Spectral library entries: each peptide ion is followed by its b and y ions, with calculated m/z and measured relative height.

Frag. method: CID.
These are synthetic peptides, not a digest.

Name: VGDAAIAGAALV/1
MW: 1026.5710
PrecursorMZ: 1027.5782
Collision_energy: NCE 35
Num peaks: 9
501.303 3 y6
527.282 2 b6
598.320 5 b7
655.341 3 b8
685.424 1 y8
726.378 17 b9
797.415 52 b10
910.499 100 b11
928.510 3 y11

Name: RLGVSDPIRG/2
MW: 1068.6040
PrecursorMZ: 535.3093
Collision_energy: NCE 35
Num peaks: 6
442.277 100 y4
497.793 18 b9²⁺
513.314 2 b5
628.341 89 b6
838.478 1 b8
913.510 1 y9

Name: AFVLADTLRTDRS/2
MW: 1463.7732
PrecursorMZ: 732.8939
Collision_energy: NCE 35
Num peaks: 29
219.113 7 b2
262.151 25 y2
318.181 16 b3
374.209 2 y6²⁺
377.178 4 y3
424.733 100 y7²⁺
431.265 6 b4
478.226 10 y4
482.246 6 y8²⁺
494.285 6 b9²⁺
502.302 21 b5
517.765 3 y9²⁺
544.809 3 b10²⁺
574.307 10 y10²⁺
602.322 6 b11²⁺
617.329 17 b6
623.841 13 y11²⁺
634.327 4 y5
680.373 63 b12²⁺
697.375 13 y12²⁺
718.377 6 b7
831.461 13 b8
848.458 18 y7
963.485 4 y8
987.562 9 b9
1034.522 3 y9
1088.610 3 b10
1147.607 3 y10
1203.637 73 b11

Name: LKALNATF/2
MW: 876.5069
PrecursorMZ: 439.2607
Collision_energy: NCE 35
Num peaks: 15
166.086 56 y1
242.186 30 b2
267.134 30 y2
313.223 5 b3
338.171 16 y3
356.721 16 b7²⁺
382.719 1 y7²⁺
426.307 52 b4
452.214 30 y4
540.350 28 b5
565.298 4 y5
611.388 25 b6
636.335 44 y6
712.435 100 b7
764.430 6 y7